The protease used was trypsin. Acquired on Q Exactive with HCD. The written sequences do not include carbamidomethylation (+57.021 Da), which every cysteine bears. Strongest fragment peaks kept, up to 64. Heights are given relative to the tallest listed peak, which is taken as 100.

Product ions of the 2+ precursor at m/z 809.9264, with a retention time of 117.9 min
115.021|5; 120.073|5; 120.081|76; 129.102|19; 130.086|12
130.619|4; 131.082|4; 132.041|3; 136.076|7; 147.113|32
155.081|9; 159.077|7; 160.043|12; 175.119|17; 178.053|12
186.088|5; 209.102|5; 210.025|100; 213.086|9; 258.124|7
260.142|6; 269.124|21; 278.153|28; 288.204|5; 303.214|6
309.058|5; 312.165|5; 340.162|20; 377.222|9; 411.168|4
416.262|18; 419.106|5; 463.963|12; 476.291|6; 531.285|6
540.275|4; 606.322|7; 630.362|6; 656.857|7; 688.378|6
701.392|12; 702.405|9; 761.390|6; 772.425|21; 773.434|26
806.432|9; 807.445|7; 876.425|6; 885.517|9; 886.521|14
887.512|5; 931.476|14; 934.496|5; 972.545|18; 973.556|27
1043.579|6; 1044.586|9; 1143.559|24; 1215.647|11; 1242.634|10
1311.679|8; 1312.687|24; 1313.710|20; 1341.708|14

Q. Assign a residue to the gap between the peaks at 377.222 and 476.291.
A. The spacing of 99.069 matches valine (V), whose residue mass is 99.068.

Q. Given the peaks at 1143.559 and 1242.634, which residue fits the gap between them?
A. A residue mass of 99.068, that of valine (V), matches the observed gap of 99.075.

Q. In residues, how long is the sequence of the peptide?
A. The peptide has 13 residues.

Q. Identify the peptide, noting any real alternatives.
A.
  AWIQRFEPDVVMK, 99%

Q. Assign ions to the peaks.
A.
| m/z | ion |
|---|---|
| 147.11 | y1 |
| 278.15 | y2 |
| 377.22 | y3 |
| 476.29 | y4 |
| 688.38 | y6 |
| 258.12 | b2 |
| 931.48 | b7 |
| 1143.56 | b9 |
| 1242.63 | b10 |
| 1341.71 | b11 |
| 129.10 | y1-H2O |
| 130.09 | y1-NH3 |
| 260.14 | y2-H2O |
| 1313.71 | a11 |
| 120.08 | F immonium |
Apparently also in the isolation window: SAFPGNASLAAVDQLR, 2+, precursor 808.92. Ions: b2 159.08, y1 175.12, y2 288.20, y3 416.26, y4 531.29, y6 701.39, y8 885.52, y9 972.55, y10 1043.58